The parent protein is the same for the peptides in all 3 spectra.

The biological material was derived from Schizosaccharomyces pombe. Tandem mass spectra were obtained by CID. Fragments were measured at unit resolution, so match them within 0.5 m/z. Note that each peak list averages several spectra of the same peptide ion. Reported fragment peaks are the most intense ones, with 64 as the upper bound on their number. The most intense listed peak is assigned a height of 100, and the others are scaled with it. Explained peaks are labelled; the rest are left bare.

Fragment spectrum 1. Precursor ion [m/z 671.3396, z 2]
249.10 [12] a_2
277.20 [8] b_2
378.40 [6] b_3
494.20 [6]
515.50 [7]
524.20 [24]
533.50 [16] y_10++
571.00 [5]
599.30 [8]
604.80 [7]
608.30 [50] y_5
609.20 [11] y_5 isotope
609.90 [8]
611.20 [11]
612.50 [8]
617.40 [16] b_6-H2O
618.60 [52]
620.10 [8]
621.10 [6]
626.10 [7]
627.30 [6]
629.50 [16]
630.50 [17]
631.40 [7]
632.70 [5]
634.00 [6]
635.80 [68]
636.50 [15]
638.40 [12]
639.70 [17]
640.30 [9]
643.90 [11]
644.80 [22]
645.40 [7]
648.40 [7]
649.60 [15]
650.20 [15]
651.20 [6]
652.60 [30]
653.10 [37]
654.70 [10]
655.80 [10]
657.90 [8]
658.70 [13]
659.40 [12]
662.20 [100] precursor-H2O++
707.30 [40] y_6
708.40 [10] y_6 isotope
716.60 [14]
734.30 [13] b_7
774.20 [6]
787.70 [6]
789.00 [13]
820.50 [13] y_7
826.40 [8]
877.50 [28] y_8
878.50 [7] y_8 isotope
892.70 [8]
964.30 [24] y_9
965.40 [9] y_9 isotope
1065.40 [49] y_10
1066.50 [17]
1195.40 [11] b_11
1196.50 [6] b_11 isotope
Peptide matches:
- YLTSGLVNM(ox)AEK, probability 99%

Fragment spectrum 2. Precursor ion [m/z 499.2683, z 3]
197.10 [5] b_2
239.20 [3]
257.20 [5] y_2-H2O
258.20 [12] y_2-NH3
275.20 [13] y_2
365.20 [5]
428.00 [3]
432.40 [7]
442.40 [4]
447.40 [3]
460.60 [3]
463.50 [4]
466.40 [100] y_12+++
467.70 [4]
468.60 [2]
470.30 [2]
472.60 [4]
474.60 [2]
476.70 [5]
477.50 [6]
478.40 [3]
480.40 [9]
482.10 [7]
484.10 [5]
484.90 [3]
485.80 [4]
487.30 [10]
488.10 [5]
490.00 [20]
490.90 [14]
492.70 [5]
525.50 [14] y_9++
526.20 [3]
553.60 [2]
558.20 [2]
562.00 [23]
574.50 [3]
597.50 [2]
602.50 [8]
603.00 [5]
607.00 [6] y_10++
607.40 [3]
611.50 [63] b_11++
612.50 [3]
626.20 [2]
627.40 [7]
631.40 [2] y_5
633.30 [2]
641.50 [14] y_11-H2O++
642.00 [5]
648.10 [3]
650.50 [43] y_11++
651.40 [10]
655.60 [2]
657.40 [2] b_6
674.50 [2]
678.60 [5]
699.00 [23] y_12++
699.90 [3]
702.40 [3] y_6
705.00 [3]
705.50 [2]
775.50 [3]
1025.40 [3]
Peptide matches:
- VPSYPLHAQLDQK, probability 99%

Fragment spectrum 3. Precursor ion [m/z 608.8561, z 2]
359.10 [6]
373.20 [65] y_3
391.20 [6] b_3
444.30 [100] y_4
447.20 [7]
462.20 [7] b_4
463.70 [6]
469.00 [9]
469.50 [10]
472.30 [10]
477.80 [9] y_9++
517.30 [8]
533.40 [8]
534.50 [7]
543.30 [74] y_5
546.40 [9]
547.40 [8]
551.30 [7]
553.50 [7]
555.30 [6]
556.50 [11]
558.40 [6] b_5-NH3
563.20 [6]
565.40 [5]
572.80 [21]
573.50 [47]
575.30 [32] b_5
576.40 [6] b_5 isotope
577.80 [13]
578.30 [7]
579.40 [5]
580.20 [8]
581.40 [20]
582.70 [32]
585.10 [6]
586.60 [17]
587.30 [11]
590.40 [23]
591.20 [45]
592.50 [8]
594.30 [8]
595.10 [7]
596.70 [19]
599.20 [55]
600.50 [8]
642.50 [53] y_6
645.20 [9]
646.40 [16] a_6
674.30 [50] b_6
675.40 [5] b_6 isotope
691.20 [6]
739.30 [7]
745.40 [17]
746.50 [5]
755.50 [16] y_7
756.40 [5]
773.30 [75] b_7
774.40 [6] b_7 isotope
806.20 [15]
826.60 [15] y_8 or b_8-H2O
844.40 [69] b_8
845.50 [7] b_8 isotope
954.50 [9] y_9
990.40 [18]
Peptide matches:
- YVQALVVAPTR, probability 99%

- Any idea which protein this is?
  ATP-dependent RNA helicase mak5 (mak5, O74393).

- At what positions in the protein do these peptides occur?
  YVQALVVAPTR (192-202), VPSYPLHAQLDQK (414-426), YLTSGLVNMAEK (610-621).

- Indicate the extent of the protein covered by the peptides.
  36 of 648 residues; coverage 6%.